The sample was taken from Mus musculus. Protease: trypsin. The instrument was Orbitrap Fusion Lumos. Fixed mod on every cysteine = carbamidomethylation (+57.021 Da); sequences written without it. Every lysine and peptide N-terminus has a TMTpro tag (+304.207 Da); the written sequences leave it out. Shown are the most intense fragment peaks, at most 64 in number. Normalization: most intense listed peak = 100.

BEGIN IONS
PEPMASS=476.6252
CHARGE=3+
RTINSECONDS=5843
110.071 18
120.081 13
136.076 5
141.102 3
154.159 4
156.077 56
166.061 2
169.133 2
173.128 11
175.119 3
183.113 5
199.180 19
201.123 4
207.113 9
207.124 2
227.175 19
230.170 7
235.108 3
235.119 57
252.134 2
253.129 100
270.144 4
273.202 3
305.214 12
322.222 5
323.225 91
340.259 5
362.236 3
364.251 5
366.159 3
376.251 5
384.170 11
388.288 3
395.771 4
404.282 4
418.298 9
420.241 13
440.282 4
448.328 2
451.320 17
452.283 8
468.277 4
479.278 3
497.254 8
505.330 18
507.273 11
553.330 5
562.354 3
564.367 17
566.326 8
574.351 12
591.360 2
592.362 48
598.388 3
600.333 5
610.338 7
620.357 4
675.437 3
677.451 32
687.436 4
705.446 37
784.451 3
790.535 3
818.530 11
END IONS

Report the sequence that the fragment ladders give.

The neutral mass calculated from the precursor m/z 476.6252 and charge 3+ is 1426.854 Da.

With water plus a proton (19.018) as the starting point, the y ladder from the C-terminus reads:
y1 156.077: +137.059 = H
y2 253.129: +97.052 = P
y3 384.170: +131.041 = M
y4 497.254: +113.084 = L/I
y5 610.338: +113.084 = L/I
Last y ion to whole peptide (MH+): 817.52 = a gap, left open

For the b series, read from the N-terminus and start from a proton (1.007):
b1 418.298: +417.291 = L/I with the terminal +304.21
b2 505.330: +87.032 = S
b3 592.362: +87.032 = S
b4 705.446: +113.084 = L/I
b5 818.530: +113.084 = L/I

The matched sequence, LSSLIILMPH, has a theoretical mass of 1426.854 Da. The masses do not tell L from I, so that choice is not read from the ladders.

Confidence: high, 99%
Assignments:
- 110.071: immonium H
- 156.077: y1+
- 173.128: internal SL-CO
- 183.113: internal SL-H2O
- 199.180: internal LI-CO
- 201.123: internal SL
- 227.175: internal LI
- 235.119: y2-H2O+
- 253.129: y2+
- 305.214: intact tag
- 340.259: internal LII
- 366.159: y3-H2O+
- 384.170: y3+
- 418.298: b1+
- 497.254: y4+
- 505.330: b2+
- 564.367: a3+
- 574.351: b3-H2O+
- 592.362: b3+
- 610.338: y5+
- 677.451: a4+
- 687.436: b4-H2O+
- 705.446: b4+
- 790.535: a5+
- 818.530: b5+